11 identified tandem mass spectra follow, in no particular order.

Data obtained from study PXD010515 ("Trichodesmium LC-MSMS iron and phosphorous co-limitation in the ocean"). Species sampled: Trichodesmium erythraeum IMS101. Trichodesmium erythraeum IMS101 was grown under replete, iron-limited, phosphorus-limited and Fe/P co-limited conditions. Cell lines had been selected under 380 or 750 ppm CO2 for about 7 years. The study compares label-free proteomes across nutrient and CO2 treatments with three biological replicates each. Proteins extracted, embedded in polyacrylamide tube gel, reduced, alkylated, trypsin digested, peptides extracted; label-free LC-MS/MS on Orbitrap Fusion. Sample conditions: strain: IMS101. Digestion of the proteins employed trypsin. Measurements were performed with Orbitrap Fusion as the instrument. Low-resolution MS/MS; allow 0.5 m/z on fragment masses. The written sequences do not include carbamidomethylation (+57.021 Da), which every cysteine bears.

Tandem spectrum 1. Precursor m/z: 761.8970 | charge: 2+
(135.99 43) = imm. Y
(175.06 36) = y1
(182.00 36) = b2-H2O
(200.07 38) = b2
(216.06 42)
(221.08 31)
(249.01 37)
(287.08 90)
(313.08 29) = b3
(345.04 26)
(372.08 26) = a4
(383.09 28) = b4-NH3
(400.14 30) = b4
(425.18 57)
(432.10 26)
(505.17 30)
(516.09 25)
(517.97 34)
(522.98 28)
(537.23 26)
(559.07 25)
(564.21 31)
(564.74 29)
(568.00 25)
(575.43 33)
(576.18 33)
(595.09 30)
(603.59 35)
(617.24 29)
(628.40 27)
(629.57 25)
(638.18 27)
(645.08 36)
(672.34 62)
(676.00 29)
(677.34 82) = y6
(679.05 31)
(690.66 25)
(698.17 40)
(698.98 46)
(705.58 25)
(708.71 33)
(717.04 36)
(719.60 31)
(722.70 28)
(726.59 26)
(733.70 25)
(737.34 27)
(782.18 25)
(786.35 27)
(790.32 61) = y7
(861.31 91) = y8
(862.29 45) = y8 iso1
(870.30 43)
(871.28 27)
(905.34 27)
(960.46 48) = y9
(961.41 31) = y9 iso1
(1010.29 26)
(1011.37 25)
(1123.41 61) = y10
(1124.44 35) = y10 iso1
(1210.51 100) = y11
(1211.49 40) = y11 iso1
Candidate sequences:
1) QAISYVAISENTAR | firm
Bond coverage: 8 of 13
Protein match: Methyltransferase type 11 (Tery_3753, Q10Y69)

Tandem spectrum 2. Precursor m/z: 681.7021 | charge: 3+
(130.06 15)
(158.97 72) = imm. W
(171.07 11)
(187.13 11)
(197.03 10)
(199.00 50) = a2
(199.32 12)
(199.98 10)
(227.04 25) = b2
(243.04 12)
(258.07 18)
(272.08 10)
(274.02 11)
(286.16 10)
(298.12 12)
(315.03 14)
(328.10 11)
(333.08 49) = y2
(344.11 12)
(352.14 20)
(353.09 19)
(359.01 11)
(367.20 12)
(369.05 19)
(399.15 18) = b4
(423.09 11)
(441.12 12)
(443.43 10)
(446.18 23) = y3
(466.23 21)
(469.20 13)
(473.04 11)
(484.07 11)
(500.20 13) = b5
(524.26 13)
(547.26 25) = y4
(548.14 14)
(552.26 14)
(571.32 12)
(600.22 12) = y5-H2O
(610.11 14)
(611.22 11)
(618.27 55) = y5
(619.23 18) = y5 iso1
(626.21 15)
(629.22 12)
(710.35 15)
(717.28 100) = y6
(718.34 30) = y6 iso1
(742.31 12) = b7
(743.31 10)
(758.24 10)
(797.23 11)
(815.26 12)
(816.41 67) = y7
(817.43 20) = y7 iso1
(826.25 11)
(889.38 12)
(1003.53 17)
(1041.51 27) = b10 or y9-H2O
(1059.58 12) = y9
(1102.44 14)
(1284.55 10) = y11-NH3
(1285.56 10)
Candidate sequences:
1) LIGDTLEQNGWVVATLWK | firm
Bond coverage: 11 of 17
Protein match: Ribosomal protein L11 methyltransferase (prmA, Q10X25)

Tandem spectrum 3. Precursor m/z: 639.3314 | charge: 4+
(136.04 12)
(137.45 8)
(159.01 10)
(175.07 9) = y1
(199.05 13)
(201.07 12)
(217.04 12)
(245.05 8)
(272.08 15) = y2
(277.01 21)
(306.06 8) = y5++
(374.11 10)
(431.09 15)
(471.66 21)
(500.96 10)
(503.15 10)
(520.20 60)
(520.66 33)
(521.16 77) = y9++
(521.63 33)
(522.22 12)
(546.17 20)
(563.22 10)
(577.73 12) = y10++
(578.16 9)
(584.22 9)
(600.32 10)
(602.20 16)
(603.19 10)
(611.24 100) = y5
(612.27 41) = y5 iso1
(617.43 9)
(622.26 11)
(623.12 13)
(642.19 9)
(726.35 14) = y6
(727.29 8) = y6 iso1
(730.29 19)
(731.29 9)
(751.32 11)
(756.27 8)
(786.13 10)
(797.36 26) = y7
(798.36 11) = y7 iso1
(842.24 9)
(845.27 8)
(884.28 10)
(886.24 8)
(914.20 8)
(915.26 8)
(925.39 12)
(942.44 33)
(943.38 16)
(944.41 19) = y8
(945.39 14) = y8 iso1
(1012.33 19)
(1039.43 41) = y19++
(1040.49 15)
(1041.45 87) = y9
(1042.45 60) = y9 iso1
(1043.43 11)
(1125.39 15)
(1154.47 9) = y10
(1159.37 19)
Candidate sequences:
1) GAFSDSQHSLSLGILPFADPNKPR | firm
Bond coverage: 9 of 23
Protein match: Monooxygenase, FAD-binding (Tery_4265, Q10WW2)

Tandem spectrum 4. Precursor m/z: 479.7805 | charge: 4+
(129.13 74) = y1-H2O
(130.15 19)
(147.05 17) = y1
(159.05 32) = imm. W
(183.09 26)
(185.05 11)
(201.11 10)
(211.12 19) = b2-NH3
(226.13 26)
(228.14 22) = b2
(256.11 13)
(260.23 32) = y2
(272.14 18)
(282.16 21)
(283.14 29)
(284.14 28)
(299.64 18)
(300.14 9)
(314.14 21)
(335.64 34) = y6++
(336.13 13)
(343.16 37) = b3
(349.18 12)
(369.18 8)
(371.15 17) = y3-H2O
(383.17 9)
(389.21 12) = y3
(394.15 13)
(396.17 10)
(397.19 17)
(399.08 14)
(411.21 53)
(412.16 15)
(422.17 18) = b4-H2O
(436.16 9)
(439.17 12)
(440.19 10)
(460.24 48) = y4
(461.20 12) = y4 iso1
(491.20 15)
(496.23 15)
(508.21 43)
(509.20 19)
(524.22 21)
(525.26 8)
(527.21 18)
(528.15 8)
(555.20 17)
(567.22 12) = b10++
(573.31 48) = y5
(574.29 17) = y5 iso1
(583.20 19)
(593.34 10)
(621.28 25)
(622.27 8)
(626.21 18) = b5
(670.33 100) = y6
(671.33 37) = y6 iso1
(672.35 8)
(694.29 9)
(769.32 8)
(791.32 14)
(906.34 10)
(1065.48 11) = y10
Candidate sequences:
1) VKDPWPKPGQLPLAELK | firm
Bond coverage: 11 of 16
Protein match: Nitroreductase (Tery_2657, Q111H3)

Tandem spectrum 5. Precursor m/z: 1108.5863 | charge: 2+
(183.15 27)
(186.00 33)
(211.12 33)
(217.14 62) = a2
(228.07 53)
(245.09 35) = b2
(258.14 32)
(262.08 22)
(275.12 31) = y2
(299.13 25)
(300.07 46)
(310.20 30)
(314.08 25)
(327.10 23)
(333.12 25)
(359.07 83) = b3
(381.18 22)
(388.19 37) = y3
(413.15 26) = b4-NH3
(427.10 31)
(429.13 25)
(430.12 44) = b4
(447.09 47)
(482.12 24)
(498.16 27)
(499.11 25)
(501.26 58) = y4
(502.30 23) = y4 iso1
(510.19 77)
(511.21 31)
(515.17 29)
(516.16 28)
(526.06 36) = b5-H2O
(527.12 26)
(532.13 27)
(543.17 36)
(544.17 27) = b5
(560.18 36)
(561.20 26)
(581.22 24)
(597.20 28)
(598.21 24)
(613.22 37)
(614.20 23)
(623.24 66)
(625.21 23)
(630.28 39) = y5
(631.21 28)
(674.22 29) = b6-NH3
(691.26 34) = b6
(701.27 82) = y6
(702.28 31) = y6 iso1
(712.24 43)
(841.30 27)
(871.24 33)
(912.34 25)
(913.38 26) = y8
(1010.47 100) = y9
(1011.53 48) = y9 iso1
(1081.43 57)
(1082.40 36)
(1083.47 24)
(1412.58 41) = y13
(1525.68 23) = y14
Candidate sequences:
1) MINANFLADTDPLVAEIIQK | firm
Bond coverage: 13 of 19
Protein match: Serine hydroxymethyltransferase (glyA, Q111H1)

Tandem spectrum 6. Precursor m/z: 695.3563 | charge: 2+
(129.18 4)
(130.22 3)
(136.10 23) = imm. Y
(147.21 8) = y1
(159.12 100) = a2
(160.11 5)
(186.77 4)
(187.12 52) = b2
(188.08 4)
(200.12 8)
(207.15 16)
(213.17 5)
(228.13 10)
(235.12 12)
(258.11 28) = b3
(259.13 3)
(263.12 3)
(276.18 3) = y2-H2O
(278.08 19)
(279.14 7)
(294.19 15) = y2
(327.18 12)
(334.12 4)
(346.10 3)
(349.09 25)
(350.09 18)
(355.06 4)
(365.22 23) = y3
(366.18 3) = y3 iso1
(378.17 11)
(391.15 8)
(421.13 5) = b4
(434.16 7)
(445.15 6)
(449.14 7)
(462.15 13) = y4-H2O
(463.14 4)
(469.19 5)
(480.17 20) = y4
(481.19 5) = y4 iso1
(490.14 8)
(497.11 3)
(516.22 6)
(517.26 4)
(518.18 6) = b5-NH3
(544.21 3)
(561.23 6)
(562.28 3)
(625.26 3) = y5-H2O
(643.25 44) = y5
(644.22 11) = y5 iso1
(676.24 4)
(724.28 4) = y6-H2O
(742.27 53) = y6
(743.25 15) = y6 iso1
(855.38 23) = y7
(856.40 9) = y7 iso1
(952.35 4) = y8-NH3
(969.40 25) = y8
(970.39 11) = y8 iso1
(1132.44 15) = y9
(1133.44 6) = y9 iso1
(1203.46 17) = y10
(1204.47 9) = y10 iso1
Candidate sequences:
1) SVAYNIVYDAFK | firm
Bond coverage: 10 of 11
Protein match: Small ribosomal subunit protein uS7 (rpsG, Q118Z4)

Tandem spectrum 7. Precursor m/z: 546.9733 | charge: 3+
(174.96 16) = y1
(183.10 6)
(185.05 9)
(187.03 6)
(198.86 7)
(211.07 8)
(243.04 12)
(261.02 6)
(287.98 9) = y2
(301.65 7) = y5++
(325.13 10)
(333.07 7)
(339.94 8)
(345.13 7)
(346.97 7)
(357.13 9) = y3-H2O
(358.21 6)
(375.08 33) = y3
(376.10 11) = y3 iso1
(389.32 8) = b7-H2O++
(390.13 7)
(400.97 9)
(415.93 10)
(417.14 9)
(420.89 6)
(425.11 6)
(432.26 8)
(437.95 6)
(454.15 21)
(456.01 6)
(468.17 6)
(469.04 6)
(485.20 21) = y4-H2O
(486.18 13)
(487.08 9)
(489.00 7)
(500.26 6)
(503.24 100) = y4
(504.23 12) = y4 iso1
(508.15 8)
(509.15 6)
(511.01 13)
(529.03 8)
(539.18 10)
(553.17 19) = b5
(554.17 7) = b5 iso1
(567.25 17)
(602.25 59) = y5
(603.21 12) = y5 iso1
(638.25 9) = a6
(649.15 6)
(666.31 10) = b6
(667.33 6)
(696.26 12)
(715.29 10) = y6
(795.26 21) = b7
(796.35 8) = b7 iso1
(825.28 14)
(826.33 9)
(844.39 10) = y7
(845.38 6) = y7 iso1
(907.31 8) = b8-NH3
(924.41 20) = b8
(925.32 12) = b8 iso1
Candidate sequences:
1) VPLNELEELVQSLR | firm
Bond coverage: 9 of 13
Protein match: Uncharacterized protein (Tery_3250, Q10ZG0)

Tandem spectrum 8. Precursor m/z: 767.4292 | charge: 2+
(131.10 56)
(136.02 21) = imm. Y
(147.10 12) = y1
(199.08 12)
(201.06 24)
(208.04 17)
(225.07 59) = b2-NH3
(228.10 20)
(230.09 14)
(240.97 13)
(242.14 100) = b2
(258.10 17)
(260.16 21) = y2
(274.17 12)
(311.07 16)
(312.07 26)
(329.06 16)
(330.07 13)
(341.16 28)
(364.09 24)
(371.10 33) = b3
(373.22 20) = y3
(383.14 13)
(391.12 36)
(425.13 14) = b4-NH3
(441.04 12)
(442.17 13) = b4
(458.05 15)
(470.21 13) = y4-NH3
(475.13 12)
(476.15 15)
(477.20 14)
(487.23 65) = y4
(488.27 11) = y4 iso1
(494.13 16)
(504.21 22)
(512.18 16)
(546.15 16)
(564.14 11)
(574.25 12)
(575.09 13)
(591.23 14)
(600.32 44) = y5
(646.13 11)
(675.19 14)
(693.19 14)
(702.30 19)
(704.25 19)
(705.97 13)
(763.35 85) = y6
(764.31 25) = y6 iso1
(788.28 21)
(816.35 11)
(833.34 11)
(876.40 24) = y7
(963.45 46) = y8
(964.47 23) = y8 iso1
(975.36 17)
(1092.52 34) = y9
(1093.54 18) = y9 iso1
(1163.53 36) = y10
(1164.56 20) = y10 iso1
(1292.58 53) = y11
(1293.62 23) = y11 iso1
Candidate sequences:
1) LQEAESIYINILK | firm
Bond coverage: 11 of 12
Protein match: Methyltransferase FkbM family (Tery_1251, Q116H8)

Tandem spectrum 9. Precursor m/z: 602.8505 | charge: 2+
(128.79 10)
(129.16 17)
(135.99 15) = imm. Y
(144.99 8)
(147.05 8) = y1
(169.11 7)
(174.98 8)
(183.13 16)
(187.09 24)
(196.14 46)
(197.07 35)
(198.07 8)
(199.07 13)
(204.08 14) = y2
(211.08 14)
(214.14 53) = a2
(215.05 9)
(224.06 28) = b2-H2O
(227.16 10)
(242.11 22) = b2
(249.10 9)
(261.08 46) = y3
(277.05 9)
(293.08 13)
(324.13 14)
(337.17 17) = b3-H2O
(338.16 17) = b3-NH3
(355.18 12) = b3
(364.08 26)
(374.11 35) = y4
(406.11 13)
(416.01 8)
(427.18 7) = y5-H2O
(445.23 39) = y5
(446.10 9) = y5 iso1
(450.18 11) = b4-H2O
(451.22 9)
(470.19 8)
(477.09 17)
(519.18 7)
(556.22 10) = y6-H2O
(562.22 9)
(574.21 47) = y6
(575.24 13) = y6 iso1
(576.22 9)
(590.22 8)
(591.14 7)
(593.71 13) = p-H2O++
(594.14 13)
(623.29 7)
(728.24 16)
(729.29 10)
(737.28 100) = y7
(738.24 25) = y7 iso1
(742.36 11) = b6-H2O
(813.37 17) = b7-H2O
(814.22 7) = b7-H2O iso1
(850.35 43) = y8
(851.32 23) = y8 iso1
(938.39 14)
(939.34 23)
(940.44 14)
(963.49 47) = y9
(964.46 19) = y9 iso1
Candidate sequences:
1) QILLYEALGGK | firm
Bond coverage: 9 of 10
Protein match: Glutamate--tRNA ligase (gltX, Q119Z5)

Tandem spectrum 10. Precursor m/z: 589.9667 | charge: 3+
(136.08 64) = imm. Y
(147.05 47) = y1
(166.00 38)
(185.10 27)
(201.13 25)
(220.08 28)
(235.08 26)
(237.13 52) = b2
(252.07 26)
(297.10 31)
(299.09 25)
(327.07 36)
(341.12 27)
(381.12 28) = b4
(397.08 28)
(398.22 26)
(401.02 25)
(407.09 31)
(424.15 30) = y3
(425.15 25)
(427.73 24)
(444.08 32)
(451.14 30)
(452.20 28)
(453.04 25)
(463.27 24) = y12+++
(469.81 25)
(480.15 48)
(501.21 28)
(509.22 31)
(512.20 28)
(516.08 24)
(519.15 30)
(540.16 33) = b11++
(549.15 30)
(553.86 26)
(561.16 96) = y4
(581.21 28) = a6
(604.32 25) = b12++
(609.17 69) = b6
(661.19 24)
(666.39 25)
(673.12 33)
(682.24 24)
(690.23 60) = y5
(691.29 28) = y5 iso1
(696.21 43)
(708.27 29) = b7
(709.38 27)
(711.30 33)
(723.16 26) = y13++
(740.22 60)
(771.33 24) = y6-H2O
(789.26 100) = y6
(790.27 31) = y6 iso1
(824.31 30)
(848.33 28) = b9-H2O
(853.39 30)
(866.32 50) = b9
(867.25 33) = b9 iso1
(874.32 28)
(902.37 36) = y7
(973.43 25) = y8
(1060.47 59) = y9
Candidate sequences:
1) VHSGPMVSAIVEHNYK | firm
Bond coverage: 12 of 15
Protein match: 4-diphosphocytidyl-2-C-methyl-D-erythritol kinase (ispE, Q10VR1)

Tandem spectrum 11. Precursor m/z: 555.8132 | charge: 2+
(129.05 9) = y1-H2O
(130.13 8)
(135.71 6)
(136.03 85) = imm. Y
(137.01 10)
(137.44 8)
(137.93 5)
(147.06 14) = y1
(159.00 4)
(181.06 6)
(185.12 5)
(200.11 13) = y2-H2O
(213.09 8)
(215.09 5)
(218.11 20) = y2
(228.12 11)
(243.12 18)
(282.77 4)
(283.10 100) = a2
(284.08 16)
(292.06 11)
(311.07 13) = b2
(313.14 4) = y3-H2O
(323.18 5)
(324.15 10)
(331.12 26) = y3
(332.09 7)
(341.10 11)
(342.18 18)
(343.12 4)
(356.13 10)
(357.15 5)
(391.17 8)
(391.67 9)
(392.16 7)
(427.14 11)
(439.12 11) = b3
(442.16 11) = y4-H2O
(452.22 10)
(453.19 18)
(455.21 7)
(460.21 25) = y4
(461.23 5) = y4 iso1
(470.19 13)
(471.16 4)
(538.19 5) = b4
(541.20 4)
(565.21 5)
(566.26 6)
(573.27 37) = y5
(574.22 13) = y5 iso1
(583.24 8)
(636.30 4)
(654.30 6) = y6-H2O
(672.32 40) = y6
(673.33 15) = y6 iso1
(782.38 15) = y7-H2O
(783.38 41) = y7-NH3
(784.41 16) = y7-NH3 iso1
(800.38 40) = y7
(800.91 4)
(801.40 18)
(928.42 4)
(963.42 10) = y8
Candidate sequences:
1) FYQVLELAK | firm
Bond coverage: 8 of 8
Protein match: Methionine synthase (Tery_1073, Q116Y2)